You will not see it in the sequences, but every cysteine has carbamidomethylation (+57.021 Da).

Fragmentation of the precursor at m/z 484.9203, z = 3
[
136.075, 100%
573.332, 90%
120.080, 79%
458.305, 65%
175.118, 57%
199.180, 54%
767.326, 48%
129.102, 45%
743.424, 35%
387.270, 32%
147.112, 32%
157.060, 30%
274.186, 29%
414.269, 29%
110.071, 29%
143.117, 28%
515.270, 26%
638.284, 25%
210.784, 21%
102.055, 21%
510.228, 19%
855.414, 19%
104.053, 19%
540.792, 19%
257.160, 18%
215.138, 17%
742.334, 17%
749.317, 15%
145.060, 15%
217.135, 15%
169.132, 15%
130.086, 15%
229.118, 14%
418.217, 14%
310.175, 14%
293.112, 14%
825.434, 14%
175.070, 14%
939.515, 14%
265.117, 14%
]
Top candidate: N[Deamidated]GSIHGAELDALVR, probability 98%
Modifications: deamidation on N1
Formula: C61H101N19O22
Intensity explained: 40%
Bonds covered: 9 of 13
Precursor neutral mass: 1451.739 Da
Stretches of unproven order: N1-I4, G6-A7
Marked peaks:
102.055: Imm-E
110.071: Imm-H
145.060: a(2)
175.118: y(1)
257.160: y(2)-NH3
274.186: y(2)
387.270: y(3)
458.305: y(4)
510.228: b(5)
540.792: y(10)^2+
573.332: y(5)
638.284: b(7)
749.317: b(8)-H2O
767.326: b(8)

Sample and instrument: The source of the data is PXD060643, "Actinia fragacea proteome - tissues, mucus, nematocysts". Biological source: Actinia fragacea. The proteins had been digested by trypsin. Data were collected on Q Exactive HF.